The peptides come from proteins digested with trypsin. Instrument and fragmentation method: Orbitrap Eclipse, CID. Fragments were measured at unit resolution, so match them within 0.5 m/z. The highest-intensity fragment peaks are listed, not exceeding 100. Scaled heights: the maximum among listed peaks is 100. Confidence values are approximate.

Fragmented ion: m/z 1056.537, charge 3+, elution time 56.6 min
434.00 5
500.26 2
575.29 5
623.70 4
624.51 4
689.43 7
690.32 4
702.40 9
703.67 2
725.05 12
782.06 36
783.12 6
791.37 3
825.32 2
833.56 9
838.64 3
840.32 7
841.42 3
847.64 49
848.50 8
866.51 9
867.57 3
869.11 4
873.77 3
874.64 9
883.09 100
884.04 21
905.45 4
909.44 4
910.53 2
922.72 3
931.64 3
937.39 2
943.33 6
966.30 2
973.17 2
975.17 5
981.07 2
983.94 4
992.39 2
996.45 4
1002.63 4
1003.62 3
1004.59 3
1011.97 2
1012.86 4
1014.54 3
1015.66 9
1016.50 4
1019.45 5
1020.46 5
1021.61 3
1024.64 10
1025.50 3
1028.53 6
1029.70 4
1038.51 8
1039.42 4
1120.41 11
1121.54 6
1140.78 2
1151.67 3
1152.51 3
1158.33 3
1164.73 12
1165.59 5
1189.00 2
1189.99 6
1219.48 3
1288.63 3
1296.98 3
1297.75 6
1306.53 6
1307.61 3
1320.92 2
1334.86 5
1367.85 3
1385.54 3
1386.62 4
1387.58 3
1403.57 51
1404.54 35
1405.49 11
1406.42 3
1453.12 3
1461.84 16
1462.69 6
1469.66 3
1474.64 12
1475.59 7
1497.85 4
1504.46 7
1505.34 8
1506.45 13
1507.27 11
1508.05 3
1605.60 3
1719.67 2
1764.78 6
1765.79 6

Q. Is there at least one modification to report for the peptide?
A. Yes, this peptide has a TMTpro tag on the N-terminus and a TMTpro tag on K2.

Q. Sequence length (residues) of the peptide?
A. Residues: 24.

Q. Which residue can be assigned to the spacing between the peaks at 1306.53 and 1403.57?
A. The gap equals 97.04 and corresponds to proline (P), which has a residue mass of 97.05.

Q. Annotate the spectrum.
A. y5 575.29, y13²⁺ 702.40, b8²⁺ 725.05, b9²⁺ 782.06, y7 791.37, b10²⁺ 847.64, b2 866.51, b2 13C 867.57, b11²⁺ 883.09, y8 905.45, b14-H2O²⁺ 1015.66, y9 1019.45, b4 1020.46, b4 13C 1021.61, b14²⁺ 1024.64, y10 1120.41, y10 13C 1121.54, y22²⁺ 1151.67, b17²⁺ 1189.00, y11 1219.48, y12 1306.53, y12 13C 1307.61, y23²⁺ 1367.85, y13 1403.57, y13 13C 1404.54, b22²⁺ 1461.84, y14 1474.64, y14 13C 1475.59, y15 1605.60, y16 1719.67, b11 1764.78, b11 13C 1765.79

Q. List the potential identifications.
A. (+304.21)-EK(+304.21)PGPEMANMAPSVTNNTDLTDAR
P(correct): 99%

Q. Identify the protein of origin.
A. Golgin subfamily A member 1 (GOLGA1, Q92805), residues 668 to 691.